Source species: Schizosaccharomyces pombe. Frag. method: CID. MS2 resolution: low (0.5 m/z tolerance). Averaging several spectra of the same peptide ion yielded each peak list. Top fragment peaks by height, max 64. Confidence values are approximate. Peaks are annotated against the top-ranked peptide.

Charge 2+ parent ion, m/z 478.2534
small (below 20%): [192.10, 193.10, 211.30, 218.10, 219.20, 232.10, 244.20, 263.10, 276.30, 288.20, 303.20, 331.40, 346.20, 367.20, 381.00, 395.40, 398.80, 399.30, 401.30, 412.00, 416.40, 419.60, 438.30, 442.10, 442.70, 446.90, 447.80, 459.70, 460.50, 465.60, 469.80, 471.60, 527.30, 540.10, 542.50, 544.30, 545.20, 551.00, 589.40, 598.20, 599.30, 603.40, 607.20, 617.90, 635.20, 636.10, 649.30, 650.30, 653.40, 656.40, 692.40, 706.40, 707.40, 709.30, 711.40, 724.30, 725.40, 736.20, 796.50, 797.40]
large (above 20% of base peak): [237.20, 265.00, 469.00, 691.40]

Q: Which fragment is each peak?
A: 232.10 -> y2 +GR, 303.20 -> y3 +A, 416.40 -> y4 +L, 544.30 -> y5 +Q, 691.40 -> y6 +F, 346.20 -> y6++, 265.00 -> b2 +TY, 412.00 -> b3 +F, 540.10 -> b4 +Q, 653.40 -> b5 +L, 724.30 -> b6 +A, 399.30 -> y4-NH3, 635.20 -> b5-H2O, 706.40 -> b6-H2O, 237.20 -> a2, 469.00 -> parent-H2O++, 545.20 -> y5 13C, 692.40 -> y6 13C, 725.40 -> b6 13C

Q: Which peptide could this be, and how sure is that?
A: TYFQLAGR
Assignment confidence: confident, 99%
Lower-ranked matches: nothing close